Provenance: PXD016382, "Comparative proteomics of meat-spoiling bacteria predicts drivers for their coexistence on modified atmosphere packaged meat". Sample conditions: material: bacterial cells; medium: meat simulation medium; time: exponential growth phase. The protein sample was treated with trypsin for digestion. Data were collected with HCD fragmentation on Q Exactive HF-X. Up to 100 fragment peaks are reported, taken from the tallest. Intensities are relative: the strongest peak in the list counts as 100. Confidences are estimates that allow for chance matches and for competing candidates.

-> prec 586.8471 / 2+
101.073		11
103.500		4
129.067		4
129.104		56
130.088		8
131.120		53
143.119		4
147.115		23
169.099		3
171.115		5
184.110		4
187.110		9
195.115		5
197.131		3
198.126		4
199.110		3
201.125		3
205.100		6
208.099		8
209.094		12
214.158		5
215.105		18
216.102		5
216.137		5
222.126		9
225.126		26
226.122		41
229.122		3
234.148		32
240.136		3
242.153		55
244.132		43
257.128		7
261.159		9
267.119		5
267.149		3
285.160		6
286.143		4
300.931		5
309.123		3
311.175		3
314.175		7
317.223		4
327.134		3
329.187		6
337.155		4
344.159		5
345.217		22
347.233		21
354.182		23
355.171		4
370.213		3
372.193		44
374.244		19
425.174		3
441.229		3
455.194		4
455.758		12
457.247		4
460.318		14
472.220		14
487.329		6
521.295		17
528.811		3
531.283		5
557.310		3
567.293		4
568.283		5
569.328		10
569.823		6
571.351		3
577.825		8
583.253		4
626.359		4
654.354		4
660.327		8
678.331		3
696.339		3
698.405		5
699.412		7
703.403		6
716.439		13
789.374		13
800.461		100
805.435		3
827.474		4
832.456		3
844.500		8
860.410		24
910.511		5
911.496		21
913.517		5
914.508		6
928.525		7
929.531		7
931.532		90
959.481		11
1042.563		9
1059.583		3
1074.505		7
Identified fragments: 147.115 (y1 +K); 234.148 (y2 +S); 347.233 (y3 +L); 460.318 (y4 +I); 716.439 (y6 +QQ); 844.500 (y7 +Q); 931.532 (y8 +S); 1059.583 (y9 +Q); 242.153 (b2 +LQ); 329.187 (b3 +S); 457.247 (b4 +Q); 129.104 (y1-H2O); 130.088 (y1-NH3); 216.137 (y2-H2O); 571.351 (y5-NH3); 699.412 (y6-NH3); 827.474 (y7-NH3); 913.517 (y8-H2O); 914.508 (y8-NH3); 1042.563 (y9-NH3); 521.295 (y9-H2O 2+); 225.126 (b2-NH3); 311.175 (b3-H2O); 567.293 (b5-H2O); 568.283 (b5-NH3); 696.339 (b6-NH3); 214.158 (a2); 344.159 (internal-QSQ); 370.213 (internal-QQI); 472.220 (internal-QSQQ); 101.073 (Q immonium)
Top candidate: LQSQQQILSK (highly likely, 90%)
Chemical formula: C50H89N15O17; Error: +20.1 ppm; Matched intensity: 40%; Backbone bonds with an ion: 8 of 9; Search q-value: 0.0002; Protein: Uncharacterized protein (C122C_0292, A0A9Q3XSN0); Organism: Leuconostoc gasicomitatum; Measured neutral mass: 1171.680 Da; Order not shown by the fragments: none
Probably co-isolated: VDVAEEADPTK (2+), giving 215.105 (b2); 314.175 (b3); 345.217 (y3); 531.283 (y5); 660.327 (y6); 789.374 (y7); 860.410 (y8); 959.481 (y9); 1074.505 (y10)